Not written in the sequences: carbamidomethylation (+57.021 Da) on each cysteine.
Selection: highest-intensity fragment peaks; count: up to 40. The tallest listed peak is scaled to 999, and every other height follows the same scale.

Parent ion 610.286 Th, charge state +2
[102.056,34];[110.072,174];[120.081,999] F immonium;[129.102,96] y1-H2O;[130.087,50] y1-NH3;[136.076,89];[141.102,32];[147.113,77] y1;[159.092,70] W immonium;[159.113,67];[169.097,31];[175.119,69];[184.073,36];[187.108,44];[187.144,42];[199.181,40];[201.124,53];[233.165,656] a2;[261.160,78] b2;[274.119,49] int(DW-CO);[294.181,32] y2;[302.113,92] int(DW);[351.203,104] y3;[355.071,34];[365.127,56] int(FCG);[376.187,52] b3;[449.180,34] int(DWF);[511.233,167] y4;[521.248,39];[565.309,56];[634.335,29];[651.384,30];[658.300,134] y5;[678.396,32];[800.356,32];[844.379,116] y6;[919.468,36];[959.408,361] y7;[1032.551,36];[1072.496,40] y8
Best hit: FIDWFCGFK
Match probability: 99%
Mods: only the fixed ones | Molecular formula: C61H78N12O13S | Intensity explained: 76% | Neutral mass: 1218.557 Da | Residues the ladder does not order: none

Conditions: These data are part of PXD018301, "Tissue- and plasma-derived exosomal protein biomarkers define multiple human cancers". Species listed for the study: Homo sapiens and Mus musculus. The study profiles the proteome of exosomes and exomeres from cancer cell lines, tissue explants, plasma and other bodily fluids to find pan-exosome markers and cancer-specific exosomal protein biomarkers. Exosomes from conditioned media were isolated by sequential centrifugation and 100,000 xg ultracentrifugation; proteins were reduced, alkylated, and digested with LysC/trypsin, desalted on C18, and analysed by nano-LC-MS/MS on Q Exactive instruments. Sample conditions: strain: 4T1 (breast cancer cell line); material: exosomes from cell culture supernatant; extract: sequential ultracentrifugation, tryptic digest. The protease here was trypsin. Tandem mass spectra were obtained by HCD.